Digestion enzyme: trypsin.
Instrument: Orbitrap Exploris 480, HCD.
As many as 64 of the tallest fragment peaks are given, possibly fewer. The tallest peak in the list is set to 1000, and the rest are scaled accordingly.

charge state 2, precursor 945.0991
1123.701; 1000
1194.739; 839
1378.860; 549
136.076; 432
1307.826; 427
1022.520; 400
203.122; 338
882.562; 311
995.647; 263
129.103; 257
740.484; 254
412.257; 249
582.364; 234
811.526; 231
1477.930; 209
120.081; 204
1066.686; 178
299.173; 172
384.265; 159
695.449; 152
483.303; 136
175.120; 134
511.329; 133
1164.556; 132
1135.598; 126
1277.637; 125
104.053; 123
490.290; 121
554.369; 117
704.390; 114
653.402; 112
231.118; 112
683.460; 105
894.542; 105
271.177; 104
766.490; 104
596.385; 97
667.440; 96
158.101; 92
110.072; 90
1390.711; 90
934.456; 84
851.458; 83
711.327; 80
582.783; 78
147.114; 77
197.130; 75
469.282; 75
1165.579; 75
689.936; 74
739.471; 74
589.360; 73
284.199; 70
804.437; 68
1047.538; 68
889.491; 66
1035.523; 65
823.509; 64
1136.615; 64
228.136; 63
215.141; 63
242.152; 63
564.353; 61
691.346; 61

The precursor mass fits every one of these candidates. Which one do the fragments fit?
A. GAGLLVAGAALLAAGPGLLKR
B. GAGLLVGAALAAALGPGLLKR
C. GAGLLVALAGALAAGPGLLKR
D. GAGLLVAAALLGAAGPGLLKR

C - GAGLLVALAGALAAGPGLLKR. The b and y ions that match come to 16 for A, 14 for B, 22 for C and 15 for D.

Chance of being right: 99%
Labelled peaks:
175.120: y1
683.460: y6
740.484: y7
811.526: y8
882.562: y9
995.647: y10
1066.686: y11
1123.701: y12
1194.739: y13
1307.826: y14
1378.860: y15
689.936: y15(2+)
1477.930: y16
739.471: y16(2+)
299.173: b4
412.257: b5
511.329: b6
582.364: b7
695.449: b8
766.490: b9
823.509: b10
894.542: b11
589.360: y13-NH3(2+)
564.353: b7-H2O
271.177: a4
384.265: a5
554.369: a7
242.152: int(AGL)
284.199: int(GLL)